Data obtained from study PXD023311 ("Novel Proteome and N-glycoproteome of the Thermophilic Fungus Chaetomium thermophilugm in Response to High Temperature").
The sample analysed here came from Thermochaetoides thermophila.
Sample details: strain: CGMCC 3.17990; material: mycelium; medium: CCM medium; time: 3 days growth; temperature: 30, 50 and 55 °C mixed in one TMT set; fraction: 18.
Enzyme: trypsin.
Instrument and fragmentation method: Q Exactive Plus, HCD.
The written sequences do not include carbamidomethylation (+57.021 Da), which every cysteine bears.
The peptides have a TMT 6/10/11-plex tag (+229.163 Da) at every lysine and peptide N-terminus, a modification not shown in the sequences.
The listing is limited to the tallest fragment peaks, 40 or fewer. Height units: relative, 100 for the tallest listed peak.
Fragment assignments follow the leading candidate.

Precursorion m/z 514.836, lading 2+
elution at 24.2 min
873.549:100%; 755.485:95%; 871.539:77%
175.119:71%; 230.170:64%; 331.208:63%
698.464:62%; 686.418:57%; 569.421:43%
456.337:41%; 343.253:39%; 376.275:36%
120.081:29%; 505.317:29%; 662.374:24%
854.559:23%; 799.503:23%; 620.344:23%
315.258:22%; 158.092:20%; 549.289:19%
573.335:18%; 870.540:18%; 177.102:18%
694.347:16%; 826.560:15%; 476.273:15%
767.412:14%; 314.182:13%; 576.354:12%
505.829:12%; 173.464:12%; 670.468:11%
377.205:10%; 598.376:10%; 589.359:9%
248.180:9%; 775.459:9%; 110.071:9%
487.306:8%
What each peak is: 175.12 is y1 +R | 331.21 is y3 +GV | 573.34 is y5 +LE | 686.42 is y6 +L | 343.25 is b1 +I | 456.34 is b2 +L | 569.42 is b3 +L | 698.46 is b4 +E | 755.49 is b5 +G | 854.56 is b6 +V | 158.09 is y1-NH3 | 314.18 is y3-NH3 | 315.26 is a1 | 670.47 is a4 | 826.56 is a6 | 505.83 is p-H2O++ | 230.17 is cleaved tag
Best match: ILLEGVR 0.99
Modifications: only the fixed ones
Formula: C44[13C]4H86N11[15N]O12
Intensity explained: 56%
Backbone bonds with an ion: 6 of 6
Source protein: Endosomal peripheral membrane protein (CTHT_0041720, G0SAB9)
Protein positions: 933-939
Precursor neutral mass: 1027.657 Da
Probably co-isolated: M(+15.99)TAILFDEK (3+, m/z 514.63): 376.28 is y1 | 505.32 is y2 | 549.29 is b3 | 620.34 is y3 | 662.37 is b4 | 767.41 is y4 | 775.46 is b5